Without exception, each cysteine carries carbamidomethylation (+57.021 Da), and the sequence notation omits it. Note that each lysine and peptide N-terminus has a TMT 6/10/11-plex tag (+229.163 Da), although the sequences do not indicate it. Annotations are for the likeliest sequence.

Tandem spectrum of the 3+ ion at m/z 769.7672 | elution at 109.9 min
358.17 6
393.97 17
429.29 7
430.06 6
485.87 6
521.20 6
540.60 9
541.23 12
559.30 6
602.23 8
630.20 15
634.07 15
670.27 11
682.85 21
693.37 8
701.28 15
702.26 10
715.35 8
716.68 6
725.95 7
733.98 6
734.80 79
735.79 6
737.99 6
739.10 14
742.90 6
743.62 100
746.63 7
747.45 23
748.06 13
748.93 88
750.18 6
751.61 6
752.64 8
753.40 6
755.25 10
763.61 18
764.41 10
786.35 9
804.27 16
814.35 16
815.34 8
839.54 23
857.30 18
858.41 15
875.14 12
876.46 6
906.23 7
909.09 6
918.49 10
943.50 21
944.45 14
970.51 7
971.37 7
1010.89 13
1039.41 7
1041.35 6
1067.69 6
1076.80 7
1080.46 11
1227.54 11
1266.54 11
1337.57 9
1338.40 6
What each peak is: [(540.60, "y10++ or b10-H2O++"), (559.30, "y5"), (602.23, "b4"), (630.20, "y6"), (634.07, "y12++"), (682.85, "b12++"), (701.28, "y7"), (715.35, "b5"), (725.95, "y14++"), (747.45, "b13++"), (763.61, "p-H2O+++"), (786.35, "b6"), (804.27, "b14++"), (814.35, "y8"), (815.34, "y8 iso1"), (839.54, "b15++"), (857.30, "b7"), (875.14, "b16++"), (918.49, "b17++"), (943.50, "y9"), (944.45, "y9 iso1"), (970.51, "b8"), (1010.89, "b19++"), (1041.35, "b9"), (1080.46, "y10"), (1227.54, "b11"), (1266.54, "y12"), (1337.57, "y13"), (1338.40, "y13 iso1")]
Peptide matches:
1. TAAELAAIAGEHELAASLALR [near certain, 99%]
Modified residues: only the fixed ones
Precursor error: +0.0 ppm
Explained intensity: 41%
Bond coverage: 14 of 20
Organism: Mus musculus
Neutral mass: 2306.280 Da

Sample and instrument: The sample derives from Mus musculus. Cleavage enzyme: trypsin. Fragmentation by CID. The fragment scans are low resolution (about ±0.5 m/z).